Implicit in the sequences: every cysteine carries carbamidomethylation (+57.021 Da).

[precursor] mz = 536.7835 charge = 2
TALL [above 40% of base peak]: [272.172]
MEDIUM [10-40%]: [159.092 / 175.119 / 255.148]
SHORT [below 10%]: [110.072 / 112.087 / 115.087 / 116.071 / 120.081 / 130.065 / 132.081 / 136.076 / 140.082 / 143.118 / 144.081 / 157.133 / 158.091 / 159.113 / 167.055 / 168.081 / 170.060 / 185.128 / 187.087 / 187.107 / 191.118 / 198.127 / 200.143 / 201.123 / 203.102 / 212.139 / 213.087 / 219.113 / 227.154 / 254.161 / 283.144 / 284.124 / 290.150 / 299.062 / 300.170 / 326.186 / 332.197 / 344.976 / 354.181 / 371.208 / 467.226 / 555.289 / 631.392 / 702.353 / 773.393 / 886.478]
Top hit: WLAFAPDPR, 99%
Modifications: none
Precursor error: +2.1 ppm
Bonds covered: 6 of 8
Protein's organism: Synechococcus elongatus
Cleavage: one end was not made by the enzyme
Stretches of unproven order: A5-D7
Peaks accounted for:
272.172,y2
159.092,imm W
255.148,y2-NH3
175.119,y1
773.393,y7
300.170,b2
120.081,imm F
371.208,b3
219.113,AF internal
254.161,y2-H2O
702.353,y6
191.118,AF-CO internal
213.087,PD internal
467.226,y4-NH3
886.478,y8
158.091,y1-NH3
555.289,y5
290.150,AFA internal
332.197,LAF internal
185.128,LA internal
284.124,APD internal
157.133,LA-CO internal
112.087,imm R-NH3

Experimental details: Source organism: Synechococcus elongatus PCC 7942 = FACHB-805. Digest: trypsin. MS used: Q Exactive.